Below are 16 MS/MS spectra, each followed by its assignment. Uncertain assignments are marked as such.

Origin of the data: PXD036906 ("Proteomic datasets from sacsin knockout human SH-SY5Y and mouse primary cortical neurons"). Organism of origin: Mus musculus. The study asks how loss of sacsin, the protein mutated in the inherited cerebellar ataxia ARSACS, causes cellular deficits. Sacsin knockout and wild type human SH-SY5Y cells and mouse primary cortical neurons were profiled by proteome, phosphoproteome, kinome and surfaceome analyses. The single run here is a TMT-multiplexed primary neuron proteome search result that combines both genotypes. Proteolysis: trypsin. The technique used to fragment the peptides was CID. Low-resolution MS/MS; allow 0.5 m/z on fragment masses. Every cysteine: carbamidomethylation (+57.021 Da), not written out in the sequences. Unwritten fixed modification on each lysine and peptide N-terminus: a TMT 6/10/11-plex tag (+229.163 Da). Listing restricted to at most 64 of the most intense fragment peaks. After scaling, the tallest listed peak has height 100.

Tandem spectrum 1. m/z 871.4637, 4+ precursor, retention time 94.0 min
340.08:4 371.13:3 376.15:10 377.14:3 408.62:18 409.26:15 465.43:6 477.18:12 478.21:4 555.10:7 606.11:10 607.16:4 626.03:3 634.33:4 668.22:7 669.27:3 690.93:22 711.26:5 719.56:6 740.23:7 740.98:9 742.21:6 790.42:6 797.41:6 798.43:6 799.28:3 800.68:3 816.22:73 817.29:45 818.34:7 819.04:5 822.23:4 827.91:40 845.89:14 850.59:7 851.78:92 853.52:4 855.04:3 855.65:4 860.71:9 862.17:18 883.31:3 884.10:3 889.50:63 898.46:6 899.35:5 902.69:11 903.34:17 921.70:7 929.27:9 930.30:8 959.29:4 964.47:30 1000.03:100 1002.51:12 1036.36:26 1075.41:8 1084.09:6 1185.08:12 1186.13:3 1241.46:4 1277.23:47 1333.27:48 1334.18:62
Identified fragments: 376.15 [y1], 477.18 [y2], 606.11 [y3], 816.22 [y5], 408.62 [y5++], 929.27 [y6], 1002.51 [y17++], 634.33 [b10++], 690.93 [b11++], 740.23 [b12++], 964.47 [b16++], 1000.03 [b17++], 1084.09 [b19++], 1185.08 [b21++], 1241.46 [b22++], 1277.23 [b23++], 1333.27 [b24++], 1075.41 [b19-NH3++ or b19-H2O++], 377.14 [y1 isotope], 478.21 [y2 isotope], 607.16 [y3 isotope], 817.29 [y5 isotope]
Rank 1: NADLHSGTELIVDN(+0.98)SMAPASDLALPLETK selected as M+1
Posterior probability: 70%
Not ruled out: N(+0.98)ADLHSGTELIVDNSMAPASDLALPLETK selected as M+1, 15%
Species: Mus musculus

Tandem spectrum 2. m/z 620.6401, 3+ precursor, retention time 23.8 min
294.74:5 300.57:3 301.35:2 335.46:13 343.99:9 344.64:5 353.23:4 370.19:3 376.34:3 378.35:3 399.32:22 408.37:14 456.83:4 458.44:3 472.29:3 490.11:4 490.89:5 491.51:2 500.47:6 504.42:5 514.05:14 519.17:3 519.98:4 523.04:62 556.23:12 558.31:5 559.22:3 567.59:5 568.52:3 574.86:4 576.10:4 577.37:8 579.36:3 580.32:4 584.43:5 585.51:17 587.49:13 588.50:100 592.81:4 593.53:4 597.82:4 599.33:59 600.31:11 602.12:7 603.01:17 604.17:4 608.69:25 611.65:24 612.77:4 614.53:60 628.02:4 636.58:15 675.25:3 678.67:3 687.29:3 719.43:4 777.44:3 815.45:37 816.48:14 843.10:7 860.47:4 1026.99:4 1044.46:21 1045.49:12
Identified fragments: 588.50 [y5], 675.25 [y6], 860.47 [y8], 1044.46 [y10], 523.04 [y10++], 472.29 [b2], 687.29 [b4], 815.45 [b5], 408.37 [b5++], 592.81 [b9++], 636.58 [b10++], 777.44 [b13++], 614.53 [precursor-H2O+++], 816.48 [b5 isotope], 1045.49 [y10 isotope]
Rank 1: NQQSQPSGQSPQGMR selected as M+1
Posterior probability: 99%
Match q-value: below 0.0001; Species: Mus musculus

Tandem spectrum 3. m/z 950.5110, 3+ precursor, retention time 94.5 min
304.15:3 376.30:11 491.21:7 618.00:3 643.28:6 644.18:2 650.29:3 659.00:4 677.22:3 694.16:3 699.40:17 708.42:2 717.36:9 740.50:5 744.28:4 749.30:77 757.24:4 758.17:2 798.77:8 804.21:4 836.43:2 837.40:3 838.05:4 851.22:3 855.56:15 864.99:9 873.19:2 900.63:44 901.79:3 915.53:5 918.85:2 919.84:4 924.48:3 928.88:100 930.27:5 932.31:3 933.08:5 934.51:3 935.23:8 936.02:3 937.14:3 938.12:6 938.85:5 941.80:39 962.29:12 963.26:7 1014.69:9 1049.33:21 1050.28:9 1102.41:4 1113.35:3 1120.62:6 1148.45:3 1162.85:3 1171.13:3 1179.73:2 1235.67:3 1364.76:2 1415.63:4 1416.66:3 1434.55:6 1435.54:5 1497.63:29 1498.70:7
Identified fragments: 376.30 [y1], 491.21 [y2], 677.22 [y3], 962.29 [y6], 1049.33 [y7], 1120.62 [y8], 717.36 [y11++], 757.24 [b5], 915.53 [b7], 1014.69 [b8], 864.99 [b15++], 900.63 [b16++], 1179.73 [b21++], 1102.41 [y8-H2O], 699.40 [b12-H2O++], 798.77 [b14-H2O++], 758.17 [b5 isotope], 963.26 [y6 isotope], 1050.28 [y7 isotope]
Rank 1: VSEVIGTVSNTVAQNASPTSWDK selected as M+1
Posterior probability: 98%
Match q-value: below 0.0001; Species: Mus musculus

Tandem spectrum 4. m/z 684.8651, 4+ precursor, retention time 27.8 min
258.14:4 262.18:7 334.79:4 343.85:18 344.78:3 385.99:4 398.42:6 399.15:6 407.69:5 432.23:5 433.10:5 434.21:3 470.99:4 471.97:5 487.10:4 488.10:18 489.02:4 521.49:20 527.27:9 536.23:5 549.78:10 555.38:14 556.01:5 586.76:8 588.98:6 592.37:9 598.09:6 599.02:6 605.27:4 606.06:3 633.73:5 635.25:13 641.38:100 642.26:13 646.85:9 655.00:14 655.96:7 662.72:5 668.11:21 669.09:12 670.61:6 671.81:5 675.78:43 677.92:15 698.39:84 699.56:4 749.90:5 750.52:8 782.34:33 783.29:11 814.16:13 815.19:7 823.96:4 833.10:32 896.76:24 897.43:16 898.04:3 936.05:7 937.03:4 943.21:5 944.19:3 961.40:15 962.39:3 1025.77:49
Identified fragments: 262.18 [y2], 488.10 [y4], 343.85 [y6++], 814.16 [y7], 586.76 [y10++], 521.49 [b5++], 698.39 [b9++], 782.34 [b11++], 833.10 [b12++], 897.43 [b13++], 961.40 [b14++], 1025.77 [b15++], 489.02 [y4 isotope], 815.19 [y7 isotope]
Rank 1: TKPQQPAGEPATQEQPTPESR selected as M+1
Posterior probability: 99%
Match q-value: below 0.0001; Species: Mus musculus

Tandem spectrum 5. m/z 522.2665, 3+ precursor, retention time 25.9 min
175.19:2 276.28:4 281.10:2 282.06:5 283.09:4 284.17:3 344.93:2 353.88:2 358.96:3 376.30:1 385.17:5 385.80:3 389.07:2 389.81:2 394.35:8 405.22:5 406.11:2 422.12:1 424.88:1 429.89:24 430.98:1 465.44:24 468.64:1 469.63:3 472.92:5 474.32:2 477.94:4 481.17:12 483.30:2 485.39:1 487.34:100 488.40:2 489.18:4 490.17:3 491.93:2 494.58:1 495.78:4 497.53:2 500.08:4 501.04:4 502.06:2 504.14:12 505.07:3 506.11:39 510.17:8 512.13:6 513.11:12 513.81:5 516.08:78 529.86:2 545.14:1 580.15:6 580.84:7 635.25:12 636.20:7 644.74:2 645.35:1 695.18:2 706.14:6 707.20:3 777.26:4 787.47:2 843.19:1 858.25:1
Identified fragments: 175.19 [y1], 405.22 [y3], 506.11 [y4], 635.25 [y5], 706.14 [y6], 777.26 [y7], 787.47 [b5], 429.89 [b6++], 465.44 [b7++], 529.86 [b8++], 489.18 [y4-NH3], 516.08 [precursor-H2O+++], 406.11 [y3 isotope], 707.20 [y6 isotope]
Rank 1: QQETAAAETETR selected as M+1
Posterior probability: 99%
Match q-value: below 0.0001; Species: Mus musculus

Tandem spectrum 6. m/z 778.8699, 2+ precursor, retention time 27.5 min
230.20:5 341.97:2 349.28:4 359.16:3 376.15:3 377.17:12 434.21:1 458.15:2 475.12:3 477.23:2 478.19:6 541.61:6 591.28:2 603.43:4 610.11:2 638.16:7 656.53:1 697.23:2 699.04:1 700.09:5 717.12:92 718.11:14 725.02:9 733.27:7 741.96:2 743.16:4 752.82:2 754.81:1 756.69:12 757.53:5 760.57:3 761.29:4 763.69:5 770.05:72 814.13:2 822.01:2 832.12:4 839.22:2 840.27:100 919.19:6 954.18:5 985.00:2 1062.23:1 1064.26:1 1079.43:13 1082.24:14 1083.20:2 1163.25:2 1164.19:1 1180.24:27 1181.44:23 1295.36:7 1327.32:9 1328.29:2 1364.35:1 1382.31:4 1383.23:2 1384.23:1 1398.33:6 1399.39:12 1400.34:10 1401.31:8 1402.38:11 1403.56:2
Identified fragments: 376.15 [y3], 475.12 [y4], 717.12 [y6], 832.12 [y7], 919.19 [y8], 1079.43 [y9], 1180.24 [y10], 377.17 [b1], 478.19 [b2], 638.16 [b3], 725.02 [b4], 840.27 [b5], 954.18 [b6], 1082.24 [b7], 1295.36 [b9], 1382.31 [b10], 700.09 [y6-NH3], 770.05 [precursor-H2O++], 718.11 [y6 isotope], 1083.20 [b7 isotope], 1383.23 [b10 isotope]
Rank 1: FTCSDNQVNSR
Posterior probability: 99%
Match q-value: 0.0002; Species: Mus musculus

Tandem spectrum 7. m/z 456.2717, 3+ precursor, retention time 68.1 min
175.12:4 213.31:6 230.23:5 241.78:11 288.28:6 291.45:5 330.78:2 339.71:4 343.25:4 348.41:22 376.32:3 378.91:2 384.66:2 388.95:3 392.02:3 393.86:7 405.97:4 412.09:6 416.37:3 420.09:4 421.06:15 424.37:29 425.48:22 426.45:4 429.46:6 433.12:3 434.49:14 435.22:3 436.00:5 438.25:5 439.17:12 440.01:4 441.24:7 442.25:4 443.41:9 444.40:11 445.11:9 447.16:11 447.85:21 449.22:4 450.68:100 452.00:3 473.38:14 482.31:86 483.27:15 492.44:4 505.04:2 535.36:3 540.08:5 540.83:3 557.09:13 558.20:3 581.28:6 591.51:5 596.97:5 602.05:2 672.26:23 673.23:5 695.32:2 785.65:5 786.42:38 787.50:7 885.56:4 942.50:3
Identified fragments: 175.12 [y1], 288.28 [y2], 482.31 [y4], 241.78 [y4++], 581.28 [y5], 695.32 [y6], 348.41 [y6++], 343.25 [b1], 444.40 [b2], 672.26 [b4], 786.42 [b5], 885.56 [b6], 443.41 [b6++], 942.50 [b7], 596.97 [b9++], 434.49 [b6-H2O++], 416.37 [a2], 450.68 [precursor-H2O+++], 483.27 [y4 isotope], 673.23 [b4 isotope], 787.50 [b5 isotope]
Rank 1: ITLN(+0.98)NVGHLR
Posterior probability: 95%
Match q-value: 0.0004; Species: Mus musculus

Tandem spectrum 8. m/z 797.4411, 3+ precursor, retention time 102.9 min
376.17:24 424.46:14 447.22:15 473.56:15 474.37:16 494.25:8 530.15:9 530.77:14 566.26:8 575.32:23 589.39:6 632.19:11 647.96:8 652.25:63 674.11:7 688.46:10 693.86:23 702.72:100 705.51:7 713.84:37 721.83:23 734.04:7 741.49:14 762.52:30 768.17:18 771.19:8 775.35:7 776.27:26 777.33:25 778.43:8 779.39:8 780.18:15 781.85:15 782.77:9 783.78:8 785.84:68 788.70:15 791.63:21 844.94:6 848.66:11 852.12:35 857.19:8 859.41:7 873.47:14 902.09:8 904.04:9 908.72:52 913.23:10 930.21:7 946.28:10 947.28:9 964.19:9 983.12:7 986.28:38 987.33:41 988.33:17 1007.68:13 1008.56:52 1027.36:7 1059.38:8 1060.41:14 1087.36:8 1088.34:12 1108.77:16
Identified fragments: 566.26 [y4], 776.27 [y6], 986.28 [y8], 1087.36 [y9], 1060.41 [b8], 652.25 [b10++], 702.72 [b11++], 913.23 [b15++], 1108.77 [b18++], 930.21 [b7-NH3], 693.86 [b11-H2O++], 904.04 [b15-H2O++], 791.63 [precursor-H2O+++]
Rank 1: VTSMQ(+0.98)AVINETPLPIDLYR
Posterior probability: 30%
Not ruled out: VTSMQAVINETPLPIDLYR selected as M+1, 5%
The extra dalton could be deamidation or an isotope peak.

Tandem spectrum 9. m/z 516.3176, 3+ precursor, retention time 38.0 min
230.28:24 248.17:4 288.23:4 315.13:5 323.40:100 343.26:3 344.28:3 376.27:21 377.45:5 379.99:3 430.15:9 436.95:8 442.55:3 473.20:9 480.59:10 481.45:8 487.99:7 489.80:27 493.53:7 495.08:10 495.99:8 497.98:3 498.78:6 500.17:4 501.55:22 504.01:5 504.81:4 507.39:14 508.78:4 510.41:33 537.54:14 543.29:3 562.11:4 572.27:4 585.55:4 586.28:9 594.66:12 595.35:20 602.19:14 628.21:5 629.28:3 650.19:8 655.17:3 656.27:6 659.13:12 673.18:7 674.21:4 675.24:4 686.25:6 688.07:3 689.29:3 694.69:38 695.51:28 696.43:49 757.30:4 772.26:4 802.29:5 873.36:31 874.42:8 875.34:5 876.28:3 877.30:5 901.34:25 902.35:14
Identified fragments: 376.27 [y1], 323.40 [y3++], 873.36 [y5], 487.99 [y6++], 537.54 [y7++], 602.19 [y8++], 473.20 [b2], 572.27 [b3], 673.18 [b4], 772.26 [b5], 901.34 [b6], 586.28 [b8++], 377.45 [y1 isotope], 874.42 [y5 isotope], 902.35 [b6 isotope]
Rank 1: NEVTVELRK selected as M+1
Posterior probability: 99%
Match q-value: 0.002; Species: Mus musculus

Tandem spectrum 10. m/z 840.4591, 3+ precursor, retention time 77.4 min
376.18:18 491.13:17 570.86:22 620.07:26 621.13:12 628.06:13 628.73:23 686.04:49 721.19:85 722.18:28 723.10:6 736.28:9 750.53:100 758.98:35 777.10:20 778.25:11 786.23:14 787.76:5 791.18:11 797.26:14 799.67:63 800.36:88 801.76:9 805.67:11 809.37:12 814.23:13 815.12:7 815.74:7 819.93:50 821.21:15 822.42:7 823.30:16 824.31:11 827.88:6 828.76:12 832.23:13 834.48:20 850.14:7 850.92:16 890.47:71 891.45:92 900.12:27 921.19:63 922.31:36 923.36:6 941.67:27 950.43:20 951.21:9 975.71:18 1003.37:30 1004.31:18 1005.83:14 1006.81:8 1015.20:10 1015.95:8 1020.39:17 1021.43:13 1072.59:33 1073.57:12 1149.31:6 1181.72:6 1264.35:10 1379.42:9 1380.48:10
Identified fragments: 376.18 [y1], 491.13 [y2], 620.07 [y3], 721.19 [y4], 921.19 [y6], 1020.39 [y7], 1149.31 [y8], 1264.35 [y9], 1379.42 [y10], 758.98 [y11++], 815.74 [y12++], 777.10 [b5], 890.47 [b6], 1003.37 [b7], 570.86 [b8++], 628.73 [b9++], 686.04 [b10++], 750.53 [b11++], 800.36 [b12++], 850.14 [b13++], 900.12 [b14++], 950.43 [b15++], 1015.20 [b16++], 1072.59 [b17++], 1005.83 [b16-H2O++], 834.48 [precursor-H2O+++], 621.13 [y3 isotope], 722.18 [y4 isotope], 778.25 [b5 isotope], 922.31 [y6 isotope], 1004.31 [b7 isotope], 1021.43 [y7 isotope]
Rank 1: IYSALILHDDEVTVTEDK
Posterior probability: 99%
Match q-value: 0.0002; Species: Mus musculus

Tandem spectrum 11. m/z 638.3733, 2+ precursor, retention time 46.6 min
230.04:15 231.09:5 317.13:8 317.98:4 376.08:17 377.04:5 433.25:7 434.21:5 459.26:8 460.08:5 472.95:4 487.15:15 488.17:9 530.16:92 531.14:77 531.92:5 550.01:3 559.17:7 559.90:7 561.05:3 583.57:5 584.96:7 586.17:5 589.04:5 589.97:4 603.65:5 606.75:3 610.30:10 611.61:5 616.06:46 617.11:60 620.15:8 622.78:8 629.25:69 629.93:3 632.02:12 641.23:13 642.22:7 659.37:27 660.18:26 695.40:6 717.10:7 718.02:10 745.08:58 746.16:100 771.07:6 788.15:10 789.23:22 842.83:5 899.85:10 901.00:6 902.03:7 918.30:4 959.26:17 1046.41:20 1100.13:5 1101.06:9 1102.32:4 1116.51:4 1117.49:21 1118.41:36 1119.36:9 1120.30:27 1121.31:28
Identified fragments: 376.08 [y1], 433.25 [y2], 530.16 [y3], 659.37 [y4], 788.15 [y5], 317.13 [b1], 487.15 [b3], 616.06 [b4], 745.08 [b5], 641.23 [y4-H2O], 459.26 [a3], 377.04 [y1 isotope]
Rank 1: SGLEEPGK selected as M+1
Posterior probability: 99%
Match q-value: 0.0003; Species: Mus musculus

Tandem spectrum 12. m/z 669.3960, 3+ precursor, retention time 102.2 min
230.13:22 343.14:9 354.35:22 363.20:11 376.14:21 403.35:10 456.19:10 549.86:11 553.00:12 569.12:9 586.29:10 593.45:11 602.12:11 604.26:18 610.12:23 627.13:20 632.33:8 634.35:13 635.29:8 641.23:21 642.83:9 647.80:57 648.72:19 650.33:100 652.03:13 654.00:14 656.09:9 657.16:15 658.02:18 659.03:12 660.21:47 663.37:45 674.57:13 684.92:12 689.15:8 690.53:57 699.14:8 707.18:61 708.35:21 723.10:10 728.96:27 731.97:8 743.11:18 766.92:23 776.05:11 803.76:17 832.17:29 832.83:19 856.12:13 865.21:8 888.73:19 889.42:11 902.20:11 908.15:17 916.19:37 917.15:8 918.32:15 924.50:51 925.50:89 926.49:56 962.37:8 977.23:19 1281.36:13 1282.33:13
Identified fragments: no ion series assigned
Rank 1: unidentified

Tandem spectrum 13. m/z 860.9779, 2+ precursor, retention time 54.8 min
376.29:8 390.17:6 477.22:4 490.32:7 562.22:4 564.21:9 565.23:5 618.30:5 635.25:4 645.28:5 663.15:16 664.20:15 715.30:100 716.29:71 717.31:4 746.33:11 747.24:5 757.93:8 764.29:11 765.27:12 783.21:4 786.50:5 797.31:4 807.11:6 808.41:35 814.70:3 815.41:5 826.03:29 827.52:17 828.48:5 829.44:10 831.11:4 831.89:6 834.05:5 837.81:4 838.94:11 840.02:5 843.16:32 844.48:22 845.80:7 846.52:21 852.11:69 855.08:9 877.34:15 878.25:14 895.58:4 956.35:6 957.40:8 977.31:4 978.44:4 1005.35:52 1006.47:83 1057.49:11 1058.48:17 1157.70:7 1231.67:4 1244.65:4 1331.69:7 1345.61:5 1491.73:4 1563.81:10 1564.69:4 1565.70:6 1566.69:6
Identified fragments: 376.29 [y1], 490.32 [y2], 618.30 [y4], 715.30 [y5], 844.48 [y6], 957.40 [y7], 1058.48 [y8], 1157.70 [y9], 1244.65 [y10], 1331.69 [y11], 390.17 [b1], 477.22 [b2], 564.21 [b3], 663.15 [b4], 764.29 [b5], 877.34 [b6], 1006.47 [b7], 1231.67 [b10], 1345.61 [b11], 645.28 [b4-H2O], 746.33 [b5-H2O], 635.25 [a4], 978.44 [a7], 852.11 [precursor-H2O++]
Rank 1: CSSVTLQ(+0.98)PGANK
Posterior probability: 85%
Species: Mus musculus

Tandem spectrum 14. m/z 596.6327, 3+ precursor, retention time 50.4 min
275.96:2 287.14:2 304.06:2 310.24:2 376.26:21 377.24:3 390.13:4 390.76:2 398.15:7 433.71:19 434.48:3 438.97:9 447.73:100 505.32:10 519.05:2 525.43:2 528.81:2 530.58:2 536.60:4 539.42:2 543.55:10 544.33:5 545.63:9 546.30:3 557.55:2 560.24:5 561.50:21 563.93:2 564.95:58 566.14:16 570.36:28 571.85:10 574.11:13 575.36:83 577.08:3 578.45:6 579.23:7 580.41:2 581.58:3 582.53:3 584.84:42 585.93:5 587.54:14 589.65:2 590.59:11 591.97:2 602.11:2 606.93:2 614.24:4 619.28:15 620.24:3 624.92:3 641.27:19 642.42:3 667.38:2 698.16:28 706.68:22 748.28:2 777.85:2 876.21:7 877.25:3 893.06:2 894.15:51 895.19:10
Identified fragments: 376.26 [y1], 619.28 [y3], 894.15 [y5], 545.63 [y7++], 574.11 [y8++], 287.14 [b1], 641.27 [b4], 698.16 [b5], 398.15 [b6++], 447.73 [b7++], 706.68 [b11++], 505.32 [y2 or b8++], 590.59 [precursor-H2O+++], 377.24 [y1 isotope], 620.24 [y3 isotope], 895.19 [y5 isotope]
Rank 1: GPPCGPVN(+0.98)CNEK
Posterior probability: 80%
Not ruled out: GPPCGPVNCN(+0.98)EK, 15%
These differ only in where the modification sits.
Species: Mus musculus

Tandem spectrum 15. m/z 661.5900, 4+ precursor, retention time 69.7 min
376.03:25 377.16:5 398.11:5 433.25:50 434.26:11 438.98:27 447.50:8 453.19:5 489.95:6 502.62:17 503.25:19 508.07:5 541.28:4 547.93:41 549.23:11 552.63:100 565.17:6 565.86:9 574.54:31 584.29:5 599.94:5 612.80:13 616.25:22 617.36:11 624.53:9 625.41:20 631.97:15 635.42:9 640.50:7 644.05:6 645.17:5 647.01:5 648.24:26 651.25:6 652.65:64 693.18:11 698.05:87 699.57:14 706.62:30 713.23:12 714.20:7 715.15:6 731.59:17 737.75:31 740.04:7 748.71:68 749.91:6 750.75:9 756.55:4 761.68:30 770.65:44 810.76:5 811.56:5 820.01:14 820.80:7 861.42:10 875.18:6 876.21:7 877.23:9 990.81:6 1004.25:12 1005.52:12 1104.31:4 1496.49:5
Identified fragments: 376.03 [y1], 433.25 [y2], 547.93 [y3], 574.54 [y9++], 624.53 [y10++], 706.62 [y11++], 770.65 [y12++], 820.01 [y13++], 584.29 [b3], 713.23 [b4], 876.21 [b5], 1004.25 [b6], 502.62 [b6++], 698.05 [b9++], 748.71 [b10++], 861.42 [b12++], 565.17 [y9-H2O++], 810.76 [y13-H2O++], 377.16 [y1 isotope], 434.26 [y2 isotope], 714.20 [b4 isotope]
Rank 1: ILQEYQVQYTPQGDSDDGK selected as M+1
Posterior probability: 98%
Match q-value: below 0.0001; Species: Mus musculus

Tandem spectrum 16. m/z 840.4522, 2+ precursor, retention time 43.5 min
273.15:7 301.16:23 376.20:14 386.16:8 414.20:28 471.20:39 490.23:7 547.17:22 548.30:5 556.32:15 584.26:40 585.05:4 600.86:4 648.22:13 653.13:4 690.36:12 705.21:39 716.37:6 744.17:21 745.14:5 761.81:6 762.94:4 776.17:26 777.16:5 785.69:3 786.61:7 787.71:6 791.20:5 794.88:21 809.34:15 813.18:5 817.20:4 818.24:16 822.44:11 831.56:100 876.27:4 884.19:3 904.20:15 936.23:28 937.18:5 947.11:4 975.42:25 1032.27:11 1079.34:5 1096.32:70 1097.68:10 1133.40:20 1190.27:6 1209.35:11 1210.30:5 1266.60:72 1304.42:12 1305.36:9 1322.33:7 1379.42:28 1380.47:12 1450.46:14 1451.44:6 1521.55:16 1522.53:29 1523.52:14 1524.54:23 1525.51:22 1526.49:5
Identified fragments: 376.20 [y1], 490.23 [y2], 547.17 [y3], 648.22 [y4], 705.21 [y5], 776.17 [y6], 936.23 [y7], 1096.32 [y8], 1209.35 [y9], 1266.60 [y10], 1379.42 [y11], 690.36 [y11++], 301.16 [b1], 414.20 [b2], 471.20 [b3], 584.26 [b4], 744.17 [b5], 904.20 [b6], 975.42 [b7], 1032.27 [b8], 1133.40 [b9], 1190.27 [b10], 1304.42 [b11], 1079.34 [y8-NH3], 273.15 [a1], 386.16 [a2], 556.32 [a4], 716.37 [a5], 876.27 [a6], 831.56 [precursor-H2O++], 548.30 [y3 isotope], 745.14 [b5 isotope], 777.16 [y6 isotope], 937.18 [y7 isotope], 1210.30 [y9 isotope], 1305.36 [b11 isotope], 1380.47 [y11 isotope]
Rank 1: ALGICCAGTGNK
Posterior probability: 99%
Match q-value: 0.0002; Species: Mus musculus